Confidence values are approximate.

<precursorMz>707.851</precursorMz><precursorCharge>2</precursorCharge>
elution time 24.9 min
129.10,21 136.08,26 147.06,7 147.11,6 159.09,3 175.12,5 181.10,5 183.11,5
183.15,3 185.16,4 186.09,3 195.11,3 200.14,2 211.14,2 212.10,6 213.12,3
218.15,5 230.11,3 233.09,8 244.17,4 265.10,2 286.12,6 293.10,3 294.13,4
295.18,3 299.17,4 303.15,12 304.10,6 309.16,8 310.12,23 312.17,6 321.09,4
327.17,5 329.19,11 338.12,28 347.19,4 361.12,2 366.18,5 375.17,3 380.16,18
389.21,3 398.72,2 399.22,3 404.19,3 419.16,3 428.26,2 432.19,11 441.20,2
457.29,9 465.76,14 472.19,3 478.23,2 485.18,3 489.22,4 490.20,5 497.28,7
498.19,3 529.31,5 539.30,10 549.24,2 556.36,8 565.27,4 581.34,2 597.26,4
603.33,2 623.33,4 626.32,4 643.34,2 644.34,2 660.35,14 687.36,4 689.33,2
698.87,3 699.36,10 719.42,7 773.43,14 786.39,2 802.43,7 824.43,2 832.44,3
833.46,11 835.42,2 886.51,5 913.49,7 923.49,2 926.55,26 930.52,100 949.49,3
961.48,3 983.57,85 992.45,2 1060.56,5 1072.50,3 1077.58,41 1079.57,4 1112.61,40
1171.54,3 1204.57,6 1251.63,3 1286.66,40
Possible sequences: {"YC(pam)FPNYVGRPK": "good"}
Modifications: propionamide on C2; Molecular formula: C66H95N17O16S; Theoretical neutral mass: 1413.6863 Da; Share of listed intensity explained: 39%; Backbone bonds with an ion: 9 of 10; Precursor neutral mass: 1413.687 Da
Assigned peaks: 930.52 -> y8, 1077.58 -> y9, 338.12 -> b2, 136.08 -> immonium Y, 310.12 -> a2, 129.10 -> y1-H2O, 465.76 -> y8(2+), 833.46 -> y7, 539.30 -> y9(2+), 457.29 -> y4, 556.36 -> y5, 719.42 -> y6, 913.49 -> y8-NH3, 147.11 -> y1, 1060.56 -> y9-NH3, 626.32 -> y10(2+), 244.17 -> y2, 687.36 -> PNYVGR internal, 1171.54 -> b9, 375.17 -> PNY internal, 1251.63 -> y10, 485.18 -> b3

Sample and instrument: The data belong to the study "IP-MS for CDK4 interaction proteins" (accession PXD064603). Derived from Homo sapiens. Conditions of this sample: strain: HEK-293T; material: cells; genotype: Flag empty vector; treatment: anti-Flag immunoprecipitation; time: 48 h after transfection; extract: Flag M2-agarose pull-down, SDS-PAGE. Proteins were digested with trypsin. Fragmentation: HCD; instrument: Orbitrap Fusion Lumos.